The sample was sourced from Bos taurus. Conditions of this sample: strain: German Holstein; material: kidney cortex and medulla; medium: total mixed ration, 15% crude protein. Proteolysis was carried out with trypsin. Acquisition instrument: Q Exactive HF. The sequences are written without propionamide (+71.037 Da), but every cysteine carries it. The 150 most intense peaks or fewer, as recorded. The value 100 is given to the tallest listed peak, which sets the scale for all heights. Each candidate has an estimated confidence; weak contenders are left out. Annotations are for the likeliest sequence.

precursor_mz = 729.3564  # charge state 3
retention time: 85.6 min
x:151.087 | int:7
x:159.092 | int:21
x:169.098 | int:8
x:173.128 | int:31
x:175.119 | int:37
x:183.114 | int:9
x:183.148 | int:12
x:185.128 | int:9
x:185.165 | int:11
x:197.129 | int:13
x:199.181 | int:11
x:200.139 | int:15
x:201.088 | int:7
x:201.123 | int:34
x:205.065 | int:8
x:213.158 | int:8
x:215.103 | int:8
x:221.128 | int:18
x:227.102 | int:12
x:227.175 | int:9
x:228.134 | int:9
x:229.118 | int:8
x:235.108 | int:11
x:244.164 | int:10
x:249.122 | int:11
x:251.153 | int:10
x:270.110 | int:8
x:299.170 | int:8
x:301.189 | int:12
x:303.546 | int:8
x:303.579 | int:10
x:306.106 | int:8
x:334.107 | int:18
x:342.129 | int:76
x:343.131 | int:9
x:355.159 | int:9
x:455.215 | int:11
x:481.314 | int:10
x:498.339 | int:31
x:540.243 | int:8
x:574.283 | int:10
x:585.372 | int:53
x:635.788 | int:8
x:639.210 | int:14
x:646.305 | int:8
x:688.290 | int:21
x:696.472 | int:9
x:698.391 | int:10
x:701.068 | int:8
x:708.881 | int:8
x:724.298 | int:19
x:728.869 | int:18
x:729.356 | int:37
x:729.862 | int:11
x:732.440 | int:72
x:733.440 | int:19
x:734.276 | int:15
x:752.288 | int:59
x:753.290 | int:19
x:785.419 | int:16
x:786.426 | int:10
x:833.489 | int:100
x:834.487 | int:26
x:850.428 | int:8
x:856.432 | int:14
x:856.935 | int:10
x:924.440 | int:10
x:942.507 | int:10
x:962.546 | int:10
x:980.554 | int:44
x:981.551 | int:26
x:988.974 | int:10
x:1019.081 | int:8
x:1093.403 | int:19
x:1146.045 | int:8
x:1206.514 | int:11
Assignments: imm. W at 159.092, y1 at 175.119, internal LL-CO at 199.181, internal DL-CO at 201.123, b2 at 205.065, internal FT-CO at 221.128, internal PE at 227.102, internal LL at 227.175, internal DL at 229.118, internal FS at 235.108, internal FT at 249.122, b3-CH4SO at 270.110, a3 at 306.106, b3 at 334.107, internal PED at 342.129, internal PED 13C at 343.131, internal IPED at 455.215, y4-NH3 at 481.314, y4 at 498.339, y5 at 585.372, b5 at 639.210, b6-CH4SO at 688.290, y12-H2O++ at 708.881, a6 at 724.298, prec+++ at 729.356, y6 at 732.440, y6 13C at 733.440, b6-H2O at 734.276, b6 at 752.288, b6 13C at 753.290, y7 at 833.489, y7 13C at 834.487, y8-H2O at 962.546, y8 at 980.554, y8 13C at 981.551, b9 at 1093.403, b10 at 1206.514
Best match: M[+15.9949]GESW[+31.9898]IPEDLFTFSPLLR
Est. probability: 85%
Other possibilities: none close
Chemical formula: C100H148N22O31S
Explained intensity: 69%
Cleavages seen: 11 of 17
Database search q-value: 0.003
Protein match: Heme A synthase COX15 (COX15, Q08DG6)
Organism: Bos taurus